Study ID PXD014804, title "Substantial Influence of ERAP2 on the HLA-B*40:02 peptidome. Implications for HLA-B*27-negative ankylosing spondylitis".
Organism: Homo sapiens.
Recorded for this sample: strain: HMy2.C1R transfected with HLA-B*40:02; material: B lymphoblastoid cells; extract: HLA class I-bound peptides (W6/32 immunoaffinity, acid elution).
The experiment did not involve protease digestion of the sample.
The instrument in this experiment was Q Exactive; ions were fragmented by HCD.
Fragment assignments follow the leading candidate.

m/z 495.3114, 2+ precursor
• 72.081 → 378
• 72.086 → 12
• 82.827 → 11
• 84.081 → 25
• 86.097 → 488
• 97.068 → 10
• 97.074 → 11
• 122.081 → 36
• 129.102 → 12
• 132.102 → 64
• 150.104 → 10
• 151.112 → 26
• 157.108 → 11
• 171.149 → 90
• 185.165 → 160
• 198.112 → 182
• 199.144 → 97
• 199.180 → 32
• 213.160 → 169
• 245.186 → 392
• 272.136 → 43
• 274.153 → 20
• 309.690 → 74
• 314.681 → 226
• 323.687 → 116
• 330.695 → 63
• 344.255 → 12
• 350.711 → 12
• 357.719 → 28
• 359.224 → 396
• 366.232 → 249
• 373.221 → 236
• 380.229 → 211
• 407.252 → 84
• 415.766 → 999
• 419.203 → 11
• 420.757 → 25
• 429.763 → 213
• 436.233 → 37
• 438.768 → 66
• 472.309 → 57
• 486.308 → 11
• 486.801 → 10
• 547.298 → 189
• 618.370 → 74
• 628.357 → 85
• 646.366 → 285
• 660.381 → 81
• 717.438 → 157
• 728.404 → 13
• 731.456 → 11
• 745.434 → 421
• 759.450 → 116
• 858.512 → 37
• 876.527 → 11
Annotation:
- L/I immonium, 86.097
- b6, 745.434
- y2, 245.186
- V immonium, 72.081
- b5, 646.366
- b6^2, 373.221
- b5-H2O^2, 314.681
- b7^2, 429.763
- b4, 547.298
- internal VL, 213.160
- internal VL-CO, 185.165
- a6, 717.438
- b5^2, 323.687
- internal VV, 199.144
- internal VV-CO, 171.149
- b5-H2O, 628.357
- a5, 618.370
- y1, 132.102
- b2, 272.136
- b7, 858.512
- K-NH3 immonium, 84.081
- b7-H2O^2, 420.757
- b4^2, 274.153
- b6-NH3, 728.404
- y3, 344.255
- b3, 419.203
- prec-H2O^2, 486.308
- prec-NH3^2, 486.801
Peptide matches:
1) RDFKVVLL 0.99
PTMs: none | Elemental formula: C47H80N12O11 | Matched intensity: 59% | Bonds covered: 6 of 7 | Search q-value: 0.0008 | Organism: Homo sapiens | Residues whose order the peaks leave open: R1-D2